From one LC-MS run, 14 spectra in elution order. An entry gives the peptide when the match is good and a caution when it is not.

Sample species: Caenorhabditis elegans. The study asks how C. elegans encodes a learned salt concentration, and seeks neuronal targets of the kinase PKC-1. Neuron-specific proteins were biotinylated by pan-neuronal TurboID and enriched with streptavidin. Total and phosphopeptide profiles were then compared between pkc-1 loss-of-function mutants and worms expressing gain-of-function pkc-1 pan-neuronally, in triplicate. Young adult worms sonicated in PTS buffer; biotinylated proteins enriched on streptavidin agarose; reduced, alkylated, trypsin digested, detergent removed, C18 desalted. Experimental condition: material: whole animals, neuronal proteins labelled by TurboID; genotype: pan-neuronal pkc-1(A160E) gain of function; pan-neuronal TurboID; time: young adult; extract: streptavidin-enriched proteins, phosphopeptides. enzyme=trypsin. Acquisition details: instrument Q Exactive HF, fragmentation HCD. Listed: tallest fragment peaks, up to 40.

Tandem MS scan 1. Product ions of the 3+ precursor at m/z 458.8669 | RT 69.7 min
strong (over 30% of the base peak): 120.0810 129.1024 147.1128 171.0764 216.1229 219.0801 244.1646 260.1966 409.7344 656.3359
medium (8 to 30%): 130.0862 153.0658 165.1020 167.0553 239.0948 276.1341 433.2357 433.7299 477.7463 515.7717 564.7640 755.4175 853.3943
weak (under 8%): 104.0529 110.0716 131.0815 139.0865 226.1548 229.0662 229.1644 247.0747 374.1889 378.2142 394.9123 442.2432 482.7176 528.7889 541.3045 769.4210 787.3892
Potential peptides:
1) DMFQTANRS[Phospho]PK | 0.85
2) DMFQT[Phospho]ANRSPK | 0.15
The doubt is over which residue is modified.
Modifications: phosphorylation on S9
Protein's organism: Caenorhabditis elegans
Residues the ladder does not order: D1-M2, F3-Q4, T5-R8
Annotated peaks for the leading candidate:
* 104.0529 = imm M
* 120.0810 = imm F
* 129.1024 = y1-H2O
* 130.0862 = y1-NH3
* 147.1128 = y1
* 219.0801 = a2
* 226.1548 = y2-H2O
* 229.0662 = b2-H2O
* 244.1646 = y2
* 247.0747 = b2
* 378.2142 = y7-H3PO4++
* 442.2432 = y8-H3PO4++
* 482.7176 = b8++
* 515.7717 = y9-H3PO4++
* 564.7640 = y9++
* 755.4175 = y7-H3PO4
* 853.3943 = y7

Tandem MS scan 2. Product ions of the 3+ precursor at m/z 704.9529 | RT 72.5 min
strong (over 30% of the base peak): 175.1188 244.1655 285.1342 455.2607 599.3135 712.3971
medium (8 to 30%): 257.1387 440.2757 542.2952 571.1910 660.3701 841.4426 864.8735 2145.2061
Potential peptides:
1) NKS[Phospho]ENEEDDMELGSPNPK | 0.90
Modifications: phosphorylation on S3
Protein's organism: Caenorhabditis elegans
Residues the ladder does not order: N1-D9, P15-N16, P17-K18
Annotated peaks:
* 244.1655 = y2
* 455.2607 = y4
* 542.2952 = y5
* 571.1910 = b9++
* 599.3135 = y6
* 712.3971 = y7
* 841.4426 = y8

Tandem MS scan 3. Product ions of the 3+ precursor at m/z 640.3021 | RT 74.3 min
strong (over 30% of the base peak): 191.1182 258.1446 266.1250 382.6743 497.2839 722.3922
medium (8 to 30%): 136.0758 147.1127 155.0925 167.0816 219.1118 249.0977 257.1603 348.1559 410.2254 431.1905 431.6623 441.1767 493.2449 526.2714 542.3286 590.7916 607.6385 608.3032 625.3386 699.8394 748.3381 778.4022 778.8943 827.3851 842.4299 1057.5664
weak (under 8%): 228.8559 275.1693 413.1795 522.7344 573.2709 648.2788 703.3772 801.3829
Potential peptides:
1) HQTGDRS[Phospho]PLGSPISMQK | 0.90
2) HQT[Phospho]GDRSPLGSPISMQK | 0.05
The doubt is over which residue is modified.
Modifications: phosphorylation on S7
Residues the ladder does not order: H1-Q2, T3-G4, D5-S7, P8-S11, P12-I13, S14-M15
Annotated peaks for the leading candidate:
* 147.1127 = y1
* 249.0977 = b2-NH3
* 257.1603 = y2-H2O
* 258.1446 = y2-NH3
* 266.1250 = b2
* 275.1693 = y2
* 382.6743 = b7-H3PO4++
* 431.6623 = b7++
* 493.2449 = y4
* 607.6385 = prec-H3PO4+++
* 608.3032 = b12-H3PO4++
* 648.2788 = b12-H2O++
* 703.3772 = y6
* 748.3381 = y13++
* 778.4022 = y15-H3PO4++
* 827.3851 = y15++
* 842.4299 = y16-H3PO4++
* 1057.5664 = y10

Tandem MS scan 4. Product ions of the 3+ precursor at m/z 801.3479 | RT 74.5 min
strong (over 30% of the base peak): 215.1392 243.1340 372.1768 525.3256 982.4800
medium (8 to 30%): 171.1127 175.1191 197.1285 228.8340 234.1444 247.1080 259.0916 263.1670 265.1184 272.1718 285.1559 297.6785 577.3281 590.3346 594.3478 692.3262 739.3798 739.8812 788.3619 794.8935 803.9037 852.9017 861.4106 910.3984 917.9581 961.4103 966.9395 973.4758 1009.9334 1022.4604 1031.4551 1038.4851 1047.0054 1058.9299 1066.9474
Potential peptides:
1) IEELDENS[Phospho]DTDLQKS[Phospho]PRPR | 0.98
Modifications: phosphorylation on S8 and phosphorylation on S15
Protein's organism: Caenorhabditis elegans
Residues the ladder does not order: I1-E2, L4-K14, P16-R17
Annotated peaks:
* 175.1191 = y1
* 215.1392 = a2
* 243.1340 = b2
* 259.0916 = int(EE)
* 263.1670 = y4++
* 272.1718 = y2
* 297.6785 = y5-H3PO4++
* 372.1768 = b3
* 525.3256 = y4
* 590.3346 = y10-H3PO4++
* 594.3478 = y5-H3PO4
* 692.3262 = y5
* 788.3619 = y13-H3PO4++
* 910.3984 = y15-H3PO4++
* 966.9395 = y16-H3PO4++

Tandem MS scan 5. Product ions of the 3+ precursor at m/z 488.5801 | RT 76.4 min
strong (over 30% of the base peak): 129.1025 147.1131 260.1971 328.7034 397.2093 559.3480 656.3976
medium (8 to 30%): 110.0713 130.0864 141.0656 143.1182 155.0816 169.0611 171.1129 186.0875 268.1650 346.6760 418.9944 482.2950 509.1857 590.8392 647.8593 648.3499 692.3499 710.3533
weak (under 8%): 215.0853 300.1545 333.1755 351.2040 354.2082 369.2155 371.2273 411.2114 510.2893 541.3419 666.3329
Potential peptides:
1) ANS[Phospho]RPTTPGLEIK | 0.85
2) ANSRPTT[Phospho]PGLEIK | 0.10
3) ANSRPT[Phospho]TPGLEIK | 0.05
The doubt is over which residue is modified.
Modifications: phosphorylation on S3
Protein's organism: Caenorhabditis elegans
Residues the ladder does not order: A1-N2, S3-R4, P5-T7, G9-E11
Annotated peaks for the leading candidate:
* 129.1025 = y1-H2O
* 130.0864 = y1-NH3
* 143.1182 = int(GL-CO)
* 147.1131 = y1
* 155.0816 = int(PG)
* 169.0611 = b2-NH3
* 171.1129 = int(GL)
* 186.0875 = b2
* 260.1971 = y2
* 268.1650 = int(PGL)
* 300.1545 = int(PTT)
* 328.7034 = y6++
* 369.2155 = int(TPGL)
* 371.2273 = y3-H2O
* 397.2093 = int(PTTP)
* 411.2114 = b4-H3PO4
* 509.1857 = b4
* 510.2893 = int(PGLEI)
* 559.3480 = y5
* 590.8392 = y11-H3PO4++
* 647.8593 = y12-H3PO4++
* 656.3976 = y6
* 710.3533 = b7-H3PO4

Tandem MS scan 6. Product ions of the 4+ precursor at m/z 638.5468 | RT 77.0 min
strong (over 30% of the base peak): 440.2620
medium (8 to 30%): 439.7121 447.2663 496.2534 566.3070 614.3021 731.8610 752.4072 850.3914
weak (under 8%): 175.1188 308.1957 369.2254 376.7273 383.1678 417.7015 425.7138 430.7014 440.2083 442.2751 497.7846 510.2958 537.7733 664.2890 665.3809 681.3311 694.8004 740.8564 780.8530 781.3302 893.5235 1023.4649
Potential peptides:
1) KDS[Phospho]RPTLITANTADHSVGS[Phospho]PPAR | 0.55
2) KDSRPT[Phospho]LITANTADHSVGS[Phospho]PPAR | 0.35
The doubt is over which residue is modified.
Protein's organism: Caenorhabditis elegans
Annotated peaks for the leading candidate:
* 175.1188 = y1
* 383.1678 = b6++
* 430.7014 = b7-H2O++
* 439.7121 = b7++
* 440.2620 = y4
* 447.2663 = b8-H3PO4++
* 496.2534 = b8++
* 497.7846 = b9-H3PO4++
* 537.7733 = b9-H2O++
* 566.3070 = b5-H3PO4
* 664.2890 = b5
* 665.3809 = y7-H3PO4
* 681.3311 = b12-NH3++
* 694.8004 = y13++
* 731.8610 = y15-H3PO4++
* 752.4072 = y8-H3PO4
* 780.8530 = y15++
* 850.3914 = y8
* 893.5235 = b8-H3PO4

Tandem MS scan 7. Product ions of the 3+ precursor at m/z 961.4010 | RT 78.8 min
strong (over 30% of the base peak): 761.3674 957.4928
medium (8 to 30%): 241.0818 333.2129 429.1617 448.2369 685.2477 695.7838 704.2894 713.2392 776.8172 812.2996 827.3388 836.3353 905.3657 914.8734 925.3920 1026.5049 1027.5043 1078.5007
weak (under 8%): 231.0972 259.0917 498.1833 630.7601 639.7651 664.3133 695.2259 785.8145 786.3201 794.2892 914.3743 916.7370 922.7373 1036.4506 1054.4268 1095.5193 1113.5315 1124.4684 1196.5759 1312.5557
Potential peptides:
1) EEDDSHVIESHEYTSS[Phospho]PVPSEDSVK | 0.95
Modifications: phosphorylation on S16
Protein's organism: Caenorhabditis elegans
Residues the ladder does not order: D3-H6, S10-H11, P17-V18, S20-E21, S23-K25
Annotated peaks:
* 231.0972 = a2
* 241.0818 = b2-H2O
* 259.0917 = b2
* 333.2129 = y3
* 429.1617 = int(PSED)
* 448.2369 = y4
* 630.7601 = b11-H2O++
* 639.7651 = b11++
* 664.3133 = y6
* 695.2259 = b6-H2O
* 704.2894 = b12++
* 713.2392 = b6
* 761.3674 = y7
* 776.8172 = b13-H2O++
* 785.8145 = b13++
* 786.3201 = b13++ isotope
* 794.2892 = b7-H2O
* 812.2996 = b7
* 827.3388 = b14-H2O++
* 836.3353 = b14++
* 914.3743 = b16-H3PO4++
* 914.8734 = y16++
* 925.3920 = b8
* 957.4928 = y9
* 1026.5049 = y10-H3PO4
* 1027.5043 = y10-H3PO4 isotope
* 1054.4268 = b9
* 1113.5315 = y11-H3PO4
* 1124.4684 = y10
* 1312.5557 = y12

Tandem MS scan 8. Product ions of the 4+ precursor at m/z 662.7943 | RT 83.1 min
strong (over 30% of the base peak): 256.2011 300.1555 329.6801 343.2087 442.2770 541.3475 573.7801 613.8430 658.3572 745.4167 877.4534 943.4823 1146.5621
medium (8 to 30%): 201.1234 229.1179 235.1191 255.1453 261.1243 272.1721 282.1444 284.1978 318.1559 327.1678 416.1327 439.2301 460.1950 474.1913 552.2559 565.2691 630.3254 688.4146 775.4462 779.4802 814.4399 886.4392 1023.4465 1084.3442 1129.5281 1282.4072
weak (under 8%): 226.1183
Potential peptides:
1) GVST[Phospho]PHT[Phospho]PSEVHIPYNNPEKER | 0.15
2) GVS[Phospho]TPHT[Phospho]PSEVHIPYNNPEKER | 0.15
3) GVSTPHT[Phospho]PS[Phospho]EVHIPYNNPEKER | 0.05
4) GVST[Phospho]PHTPS[Phospho]EVHIPYNNPEKER | 0.05
The doubt is over which residue is modified.
Annotated peaks for the leading candidate:
* 226.1183 = b3-H2O
* 327.1678 = b4-H3PO4
* 329.6801 = y5++
* 416.1327 = int(T[Phospho]PH)
* 565.2691 = y9-NH3++
* 573.7801 = y9++
* 630.3254 = y10++
* 658.3572 = y5
* 886.4392 = y7
* 1129.5281 = y9-NH3
* 1146.5621 = y9

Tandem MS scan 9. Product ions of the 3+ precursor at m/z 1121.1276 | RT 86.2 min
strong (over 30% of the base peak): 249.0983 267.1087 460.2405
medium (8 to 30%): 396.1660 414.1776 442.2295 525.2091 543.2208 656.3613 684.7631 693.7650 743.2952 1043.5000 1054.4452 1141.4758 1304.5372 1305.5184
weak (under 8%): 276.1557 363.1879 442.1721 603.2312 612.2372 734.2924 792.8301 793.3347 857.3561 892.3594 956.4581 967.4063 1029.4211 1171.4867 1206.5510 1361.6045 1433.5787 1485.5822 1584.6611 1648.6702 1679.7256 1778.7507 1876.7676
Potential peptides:
1) EHFEPEDDHSYVVESQEYSSSGS[Phospho]PVPSEK | 0.75
2) EHFEPEDDHSYVVESQEYSSS[Phospho]GSPVPSEK | 0.15
The doubt is over which residue is modified.
Protein's organism: Caenorhabditis elegans
Annotated peaks for the leading candidate:
* 249.0983 = b2-H2O
* 267.1087 = b2
* 276.1557 = y2
* 363.1879 = y3
* 396.1660 = b3-H2O
* 414.1776 = b3
* 442.2295 = y4-H2O
* 460.2405 = y4
* 525.2091 = b4-H2O
* 543.2208 = b4
* 603.2312 = b10-H2O++
* 612.2372 = b10++
* 656.3613 = y6
* 684.7631 = b11-H2O++
* 693.7650 = b11++
* 734.2924 = b12-H2O++
* 743.2952 = b12++
* 792.8301 = b13++
* 857.3561 = b14++
* 956.4581 = y10-H3PO4
* 967.4063 = y9
* 1029.4211 = b17++
* 1043.5000 = y11-H3PO4
* 1054.4452 = y10
* 1141.4758 = y11
* 1206.5510 = y12-H3PO4
* 1304.5372 = y12
* 1433.5787 = y13
* 1485.5822 = b12
* 1584.6611 = b13
* 1648.6702 = y15
* 1679.7256 = y16-H3PO4
* 1876.7676 = y17

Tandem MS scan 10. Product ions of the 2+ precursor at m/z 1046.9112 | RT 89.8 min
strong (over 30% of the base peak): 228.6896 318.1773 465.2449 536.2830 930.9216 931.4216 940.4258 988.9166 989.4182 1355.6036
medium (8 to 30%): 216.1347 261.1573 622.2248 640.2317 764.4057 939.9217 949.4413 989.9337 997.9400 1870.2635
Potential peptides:
1) KSS[Phospho]TSS[Phospho]PSYDEDIAFGNK | 0.30
2) KSST[Phospho]SS[Phospho]PSYDEDIAFGNK | 0.15
3) KSSTS[Phospho]S[Phospho]PSYDEDIAFGNK | 0.15
4) KS[Phospho]STSS[Phospho]PSYDEDIAFGNK | 0.10
The doubt is over which residue is modified.
Annotated peaks for the leading candidate:
* 216.1347 = b2
* 261.1573 = y2
* 318.1773 = y3
* 465.2449 = y4
* 536.2830 = y5
* 640.2317 = b6-H3PO4
* 1355.6036 = y12

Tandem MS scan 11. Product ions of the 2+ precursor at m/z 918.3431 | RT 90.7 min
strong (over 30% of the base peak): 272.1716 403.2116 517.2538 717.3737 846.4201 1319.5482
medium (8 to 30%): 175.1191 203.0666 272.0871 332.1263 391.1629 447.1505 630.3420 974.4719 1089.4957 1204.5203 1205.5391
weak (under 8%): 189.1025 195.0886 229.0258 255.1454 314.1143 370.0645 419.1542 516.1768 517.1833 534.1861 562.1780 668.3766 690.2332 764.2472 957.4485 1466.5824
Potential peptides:
1) SDS[Phospho]FDDDQESLNMPR | 0.98
Modifications: phosphorylation on S3
Protein's organism: Caenorhabditis elegans
Residues the ladder does not order: S1-D2
Annotated peaks:
* 175.1191 = y1
* 203.0666 = b2
* 255.1454 = y2-NH3
* 272.0871 = b3-H3PO4
* 272.1716 = y2
* 370.0645 = b3
* 403.2116 = y3
* 419.1542 = b4-H3PO4
* 517.2538 = y4
* 534.1861 = b5-H3PO4
* 630.3420 = y5
* 717.3737 = y6
* 764.2472 = b7-H3PO4
* 846.4201 = y7
* 957.4485 = y8-NH3
* 974.4719 = y8
* 1089.4957 = y9
* 1204.5203 = y10
* 1319.5482 = y11

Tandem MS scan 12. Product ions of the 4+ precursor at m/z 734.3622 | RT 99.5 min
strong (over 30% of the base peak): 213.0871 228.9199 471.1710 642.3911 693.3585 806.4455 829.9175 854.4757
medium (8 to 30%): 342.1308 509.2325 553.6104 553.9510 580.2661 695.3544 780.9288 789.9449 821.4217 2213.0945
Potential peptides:
1) LEHEIALPDEEPTAPRTT[Phospho]PDIPASVR | 0.70
2) LEHEIALPDEEPTAPRT[Phospho]TPDIPASVR | 0.15
The doubt is over which residue is modified.
Protein's organism: Caenorhabditis elegans
Annotated peaks for the leading candidate:
* 213.0871 = int(PD)
* 342.1308 = int(PDE)
* 471.1710 = int(PDEE)
* 509.2325 = b4
* 553.6104 = y15+++
* 642.3911 = y6
* 693.3585 = b6
* 695.3544 = y12++
* 780.9288 = y15-H3PO4++
* 806.4455 = b7
* 829.9175 = y15++
* 854.4757 = y8

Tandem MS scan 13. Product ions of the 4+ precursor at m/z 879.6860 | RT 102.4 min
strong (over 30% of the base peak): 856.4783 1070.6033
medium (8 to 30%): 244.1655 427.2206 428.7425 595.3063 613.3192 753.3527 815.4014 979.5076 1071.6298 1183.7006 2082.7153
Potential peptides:
1) IEEKPEGPVTS[Phospho]QTAGAPSGSSNQLTLPTVESVPK | 0.15
2) IEEKPEGPVTSQTAGAPS[Phospho]GSSNQLTLPTVESVPK | 0.10
3) IEEKPEGPVTSQTAGAPSGSS[Phospho]NQLTLPTVESVPK | 0.10
4) IEEKPEGPVTSQTAGAPSGS[Phospho]SNQLTLPTVESVPK | 0.10
The doubt is over which residue is modified.
Annotated peaks for the leading candidate:
* 244.1655 = y2
* 427.2206 = int(PTVE)
* 428.7425 = y8++
* 613.3192 = int(PTVESV)
* 856.4783 = y8
* 979.5076 = b9
* 1070.6033 = y10
* 1183.7006 = y11

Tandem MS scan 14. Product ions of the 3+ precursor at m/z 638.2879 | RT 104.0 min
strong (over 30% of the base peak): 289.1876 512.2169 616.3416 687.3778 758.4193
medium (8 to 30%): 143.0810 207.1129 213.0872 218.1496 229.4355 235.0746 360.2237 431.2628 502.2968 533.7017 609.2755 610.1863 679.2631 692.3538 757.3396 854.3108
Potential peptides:
1) SM[Oxidation]T[Phospho]PPPFETAAANAAAAAK | 0.95
Modifications: oxidation on M2 and phosphorylation on T3
Protein's organism: Caenorhabditis elegans
Residues the ladder does not order: S1-M2, T3-P5, P6-F7, E8-A10, A18-K19
Annotated peaks:
* 143.0810 = int(AA)
* 218.1496 = y2
* 235.0746 = b2
* 289.1876 = y3
* 360.2237 = y4
* 431.2628 = y5
* 502.2968 = y6
* 512.2169 = b5-H3PO4
* 609.2755 = b6-H3PO4
* 610.1863 = b5
* 616.3416 = y7
* 687.3778 = y8
* 692.3538 = y15-NH3++
* 758.4193 = y9
* 854.3108 = b7